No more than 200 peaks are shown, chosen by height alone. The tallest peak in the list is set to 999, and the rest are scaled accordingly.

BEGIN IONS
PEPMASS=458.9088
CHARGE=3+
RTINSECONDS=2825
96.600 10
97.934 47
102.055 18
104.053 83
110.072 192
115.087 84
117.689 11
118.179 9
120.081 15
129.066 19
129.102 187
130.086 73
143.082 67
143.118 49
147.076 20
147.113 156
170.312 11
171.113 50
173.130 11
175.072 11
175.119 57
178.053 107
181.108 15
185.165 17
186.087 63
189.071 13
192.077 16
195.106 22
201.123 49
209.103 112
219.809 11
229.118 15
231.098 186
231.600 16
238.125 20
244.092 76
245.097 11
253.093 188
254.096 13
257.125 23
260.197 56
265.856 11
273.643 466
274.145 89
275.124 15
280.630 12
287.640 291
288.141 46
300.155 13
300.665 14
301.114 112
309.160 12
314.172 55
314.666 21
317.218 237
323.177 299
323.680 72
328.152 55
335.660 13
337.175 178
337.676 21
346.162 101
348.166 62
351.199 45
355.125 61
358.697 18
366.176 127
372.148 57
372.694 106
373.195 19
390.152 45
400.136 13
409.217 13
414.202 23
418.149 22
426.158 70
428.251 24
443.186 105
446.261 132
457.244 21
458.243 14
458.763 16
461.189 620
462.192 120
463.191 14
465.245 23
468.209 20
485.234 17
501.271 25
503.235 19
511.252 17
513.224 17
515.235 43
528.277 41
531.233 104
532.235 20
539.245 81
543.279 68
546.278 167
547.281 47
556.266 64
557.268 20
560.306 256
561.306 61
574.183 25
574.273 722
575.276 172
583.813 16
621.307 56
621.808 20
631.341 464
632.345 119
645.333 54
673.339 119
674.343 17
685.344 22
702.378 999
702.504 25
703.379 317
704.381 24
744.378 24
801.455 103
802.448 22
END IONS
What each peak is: 702.378: y7+ | 574.273: b5+ | 461.189: b4+ | 631.341: y6+ | 703.379: y7+ isotope | 287.640: b5++ | 560.306: y5+ | 317.218: y3+ | 110.072: immonium H | 253.093: int(HD) | 129.102: y1-H2O+ | 231.098: b4++ | 337.175: b6++ | 575.276: b5+ isotope | 546.278: a5+ | 147.113: y1+ | 446.261: y4+ | 366.176: int(HDL) | 462.192: b4+ isotope | 632.345: y6+ isotope | 673.339: b6+ | 209.103: b2+ | 301.114: int(NEG) | 372.694: b7++ | 346.162: b3+ | 115.087: int(AA-CO) | 244.092: int(NE) | 130.086: y1-NH3+ | 543.279: y5-NH3+ | 143.082: int(AA) | 556.266: b5-H2O+ | 186.087: int(AN) | 561.306: y5+ isotope | 372.148: int(ANEG) | 260.197: y2+ | 328.152: b3-H2O+ | 171.113: int(VA) | 143.118: int(VA-CO) | 201.123: int(DL-CO) | 547.281: a5+ isotope | 288.141: b5++ isotope | 390.152: int(HHD) | 428.251: y4-H2O+ | 704.381: y7+ 2nd isotope | 744.378: b7+ | 465.245: int(HDLV) | 257.125: int(AAN) | 685.344: y7-NH3+ | 337.676: b6++ isotope | 557.268: b5-H2O+ isotope | 373.195: b7++ isotope | 503.235: int(HHDL) | 102.055: immonium E | 674.343: b6+ isotope | 231.600: b4++ isotope | 583.813: y11++ | 181.108: a2+ | 229.118: int(DL) | 275.124: int(HH) | 254.096: int(HD) isotope | 300.155: int(EGI) | 245.097: int(NE) isotope
Possible peptides:
#1 AHHDLVAANEGIK [0.99]
Molecular formula: C59H95N19O19
Theoretical neutral mass: 1373.7052 Da
Mass error: -0.4 ppm
Stretches of unproven order: A1-H2

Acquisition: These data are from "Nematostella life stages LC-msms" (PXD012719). Sample source (organism): Nematostella vectensis. The proteins were cleaved with trypsin. Fragmentation was carried out by HCD, with Q Exactive as the instrument.